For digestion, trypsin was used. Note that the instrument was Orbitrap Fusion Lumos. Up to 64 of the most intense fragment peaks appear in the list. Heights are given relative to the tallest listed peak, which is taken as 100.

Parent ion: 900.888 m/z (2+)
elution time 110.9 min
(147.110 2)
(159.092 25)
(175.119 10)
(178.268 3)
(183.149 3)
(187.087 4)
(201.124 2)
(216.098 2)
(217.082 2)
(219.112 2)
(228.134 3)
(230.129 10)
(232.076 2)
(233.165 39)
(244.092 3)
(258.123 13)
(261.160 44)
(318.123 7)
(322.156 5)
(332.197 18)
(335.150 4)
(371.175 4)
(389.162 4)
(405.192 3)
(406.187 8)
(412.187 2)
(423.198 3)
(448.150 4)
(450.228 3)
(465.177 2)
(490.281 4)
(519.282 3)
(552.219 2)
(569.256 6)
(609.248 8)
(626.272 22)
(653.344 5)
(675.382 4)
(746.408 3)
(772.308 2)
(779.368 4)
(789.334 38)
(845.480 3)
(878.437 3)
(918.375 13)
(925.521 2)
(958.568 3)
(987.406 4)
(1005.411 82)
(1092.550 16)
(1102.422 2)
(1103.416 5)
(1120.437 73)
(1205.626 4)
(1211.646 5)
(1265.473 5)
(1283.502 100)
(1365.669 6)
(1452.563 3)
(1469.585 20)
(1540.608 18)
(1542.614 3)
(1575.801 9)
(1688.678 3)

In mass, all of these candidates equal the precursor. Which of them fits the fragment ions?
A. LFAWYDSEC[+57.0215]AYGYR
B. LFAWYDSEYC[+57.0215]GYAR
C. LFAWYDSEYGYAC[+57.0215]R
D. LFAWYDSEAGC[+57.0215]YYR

The answer is C.

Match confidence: very high, 99%
Annotation: imm(W) at 159.092, y1 at 175.119, internal-SE at 217.082, internal-FA at 219.112, internal-AW-CO at 230.129, internal-AC[+57.0215] at 232.076, a2 at 233.165, internal-AW at 258.123, b2 at 261.160, y2-NH3 at 318.123, b3 at 332.197, y2 at 335.150, y3-NH3 at 389.162, internal-FAW at 405.192, y3 at 406.187, internal-WYD at 465.177, y4-NH3 at 552.219, y4 at 569.256, y5-NH3 at 609.248, y5 at 626.272, y6-NH3 at 772.308, y6 at 789.334, y7 at 918.375, y8-H2O at 987.406, y8 at 1005.411, y9-H2O at 1102.422, y9-NH3 at 1103.416, y9 at 1120.437, y10 at 1283.502, y11-NH3 at 1452.563, y11 at 1469.585, y12 at 1540.608